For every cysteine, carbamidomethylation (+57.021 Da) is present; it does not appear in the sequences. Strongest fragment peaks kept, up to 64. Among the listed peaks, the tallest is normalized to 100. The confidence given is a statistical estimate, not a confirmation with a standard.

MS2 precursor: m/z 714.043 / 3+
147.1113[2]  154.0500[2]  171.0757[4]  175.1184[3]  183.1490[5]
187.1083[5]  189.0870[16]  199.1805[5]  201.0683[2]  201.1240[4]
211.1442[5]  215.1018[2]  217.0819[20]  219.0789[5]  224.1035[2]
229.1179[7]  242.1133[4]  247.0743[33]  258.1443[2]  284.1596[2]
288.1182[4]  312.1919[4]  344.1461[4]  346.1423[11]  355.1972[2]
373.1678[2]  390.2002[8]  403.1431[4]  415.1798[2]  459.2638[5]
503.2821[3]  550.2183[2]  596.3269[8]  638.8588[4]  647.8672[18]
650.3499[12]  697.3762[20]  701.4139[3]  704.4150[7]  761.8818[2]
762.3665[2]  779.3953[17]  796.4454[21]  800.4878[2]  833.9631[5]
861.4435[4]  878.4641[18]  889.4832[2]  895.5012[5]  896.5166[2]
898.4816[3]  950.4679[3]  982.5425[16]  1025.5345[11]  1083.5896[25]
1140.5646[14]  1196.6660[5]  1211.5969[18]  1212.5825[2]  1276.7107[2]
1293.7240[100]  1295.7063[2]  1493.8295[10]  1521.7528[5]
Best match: MDVEATSLPLTSVVTHGNLR
Confidence: confident
Alternatives: none
Modifications: none
Elemental formula: C91H154N26O31S
Calculated mass: 2139.0994 Da
Explained intensity: 63%
Protein: Vacuolar protein sorting-associated protein 29 (SMACR_02505, A0A8S8ZA87)
Precursor neutral mass: 2139.107 Da
Stretches of unproven order: M1-D2, E4-T6, S7-L8, G17-L19
Fragment matches:
| m/z | ion |
|---|---|
| 1293.7240 | y12 |
| 247.0743 | b2 |
| 1083.5896 | y10 |
| 796.4454 | y7 |
| 697.3762 | y6 |
| 982.5425 | y9 |
| 189.0870 | int(TS) |
| 1140.5646 | b11-H2O |
| 346.1423 | b3 |
| 1493.8295 | y14 |
| 596.3269 | y5 |
| 229.1179 | int(VE) |
| 183.1490 | int(LP-CO) |
| 219.0789 | a2 |
| 895.5012 | y8 |
| 459.2638 | y4 |
| 187.1083 | int(SV) |
| 1196.6660 | y11 |
| 211.1442 | int(LP) |
| 201.1240 | int(SL) |
| 638.8588 | y12-NH3^2 |
| 312.1919 | int(PLT) |
| 344.1461 | int(DVE) |
| 171.0757 | int(TS-H2O) |
| 175.1184 | y1 |
| 1276.7107 | y12-NH3 |
| 415.1798 | int(DVEA) |
| 889.4832 | y17-NH3^2 |
| 215.1018 | int(DV) |
Probable co-eluting peptide: SEADFVEFLNEK, charge 2, m/z 714.34; its peaks: y1 147.1113, b2 217.0819, b3 288.1182, y3 390.2002, b4 403.1431, y4 503.2821, y5 650.3499, y6 779.3953, y7 878.4641, y8 1025.5345, y10 1211.5969

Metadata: The specimen is from Sordaria macrospora. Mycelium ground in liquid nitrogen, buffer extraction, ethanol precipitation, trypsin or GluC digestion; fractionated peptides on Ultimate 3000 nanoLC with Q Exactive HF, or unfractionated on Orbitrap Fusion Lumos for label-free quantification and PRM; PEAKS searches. The sample: strain: R19027 (wild type); genotype: wild type; genome: PRJNA391581; material: mycelium; time: 7 days; medium: BMM liquid medium; method: trypsin digestion, pH 8. Enzymatic digestion was performed using trypsin.